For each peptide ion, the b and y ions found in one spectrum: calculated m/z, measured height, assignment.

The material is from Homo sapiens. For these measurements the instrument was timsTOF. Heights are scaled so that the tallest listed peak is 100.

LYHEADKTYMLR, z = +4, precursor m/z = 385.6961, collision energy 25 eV
288.20:59 = y2, 419.24:73 = y3, 499.26:42 = y8^2,
543.26:24 = b4, 582.31:21 = y4, 632.31:42 = y10^2,
683.33:22 = b11^2, 683.35:100 = y5, 811.45:19 = y6,
926.48:22 = y7, 997.51:21 = y8, 1126.56:16 = y9

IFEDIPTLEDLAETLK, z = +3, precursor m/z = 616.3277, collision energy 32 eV
390.20:35 = b3, 490.29:36 = y4, 505.23:40 = b4,
561.32:78 = y5, 615.33:57 = y11^2, 618.31:31 = b5,
674.41:100 = y6, 715.37:71 = b6, 789.44:28 = y7,
816.41:45 = b7, 918.48:51 = y8, 929.50:71 = b8,
1031.56:16 = y9, 1132.61:32 = y10, 1229.66:24 = y11

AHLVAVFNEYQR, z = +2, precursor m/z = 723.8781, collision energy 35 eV
209.10:17 = b2, 303.18:31 = y2, 322.19:41 = b3,
421.26:39 = b4, 492.29:45 = b5, 591.36:22 = b6,
709.33:17 = y5, 852.47:13 = b8, 856.39:21 = y6,
955.46:70 = y7, 981.52:24 = b9, 1026.50:90 = y8,
1125.57:100 = y9, 1238.65:95 = y10

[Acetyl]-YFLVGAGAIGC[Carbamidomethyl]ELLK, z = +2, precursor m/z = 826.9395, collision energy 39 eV
353.15:100 = b2, 373.28:34 = y3, 466.23:54 = b3,
565.30:42 = b4, 622.32:94 = b5, 662.35:29 = y5,
693.36:34 = b6, 719.38:70 = y6, 750.38:47 = b7,
821.42:12 = b8, 832.46:39 = y7, 903.50:47 = y8,
960.52:49 = y9, 991.52:24 = b10, 1031.56:32 = y10,
1088.58:49 = y11, 1187.65:36 = y12, 1300.73:17 = y13

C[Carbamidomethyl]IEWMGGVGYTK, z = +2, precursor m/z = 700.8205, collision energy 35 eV
403.16:100 = b3, 411.22:70 = y3, 468.25:91 = y4,
681.36:60 = y7, 812.40:58 = y8, 998.48:36 = y9,
1127.52:37 = y10, 1153.48:28 = b10, 1240.60:37 = y11

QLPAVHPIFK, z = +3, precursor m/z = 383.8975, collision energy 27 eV
294.18:73 = y2, 321.19:100 = y5^2, 339.20:88 = b3,
406.24:73 = y7^2, 407.27:74 = y3, 454.77:57 = y8^2,
502.29:28 = b9^2, 504.32:92 = y4, 641.38:83 = y5,
740.45:23 = y6, 811.48:43 = y7

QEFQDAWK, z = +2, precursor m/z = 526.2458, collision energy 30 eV
258.11:14 = b2, 333.19:59 = y2, 404.23:46 = y3,
405.18:25 = b3, 519.26:54 = y4, 533.24:16 = b4,
647.31:100 = y5, 648.26:11 = b5, 719.30:15 = b6,
794.38:88 = y6, 905.38:9 = b7, 923.43:24 = y7